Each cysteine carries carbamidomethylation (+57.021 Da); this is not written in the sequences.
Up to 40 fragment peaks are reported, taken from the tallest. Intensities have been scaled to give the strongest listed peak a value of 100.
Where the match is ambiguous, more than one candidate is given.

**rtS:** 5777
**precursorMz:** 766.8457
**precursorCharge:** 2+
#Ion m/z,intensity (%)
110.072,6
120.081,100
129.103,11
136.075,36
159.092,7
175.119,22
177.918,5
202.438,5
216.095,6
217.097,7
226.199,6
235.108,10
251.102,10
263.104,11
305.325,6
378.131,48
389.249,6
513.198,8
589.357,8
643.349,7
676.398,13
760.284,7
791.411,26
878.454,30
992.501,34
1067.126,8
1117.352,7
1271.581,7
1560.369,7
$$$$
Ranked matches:
#1 FDDYNSDSSLTLR | 99%
PTMs: none
Intensity explained: 74%
Backbone bonds with an ion: 9 of 12
Residues the ladder does not order: F1-D2, S9-L10, T11-L12
Assigned peaks:
- 120.081: imm F
- 136.075: imm Y
- 175.119: y1
- 235.108: a2
- 263.104: b2
- 378.131: b3
- 389.249: y3
- 589.357: y5
- 676.398: y6
- 791.411: y7
- 878.454: y8
- 992.501: y9

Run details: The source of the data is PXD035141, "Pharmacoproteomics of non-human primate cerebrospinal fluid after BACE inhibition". Material from Macaca mulatta was analysed. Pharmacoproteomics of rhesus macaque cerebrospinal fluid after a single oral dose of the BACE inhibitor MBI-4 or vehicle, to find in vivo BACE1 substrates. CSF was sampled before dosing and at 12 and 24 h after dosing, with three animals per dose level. Sample details: material: cerebrospinal fluid. Cleaved with trypsin. Spectra were acquired by HCD fragmentation; the instrument was Q Exactive.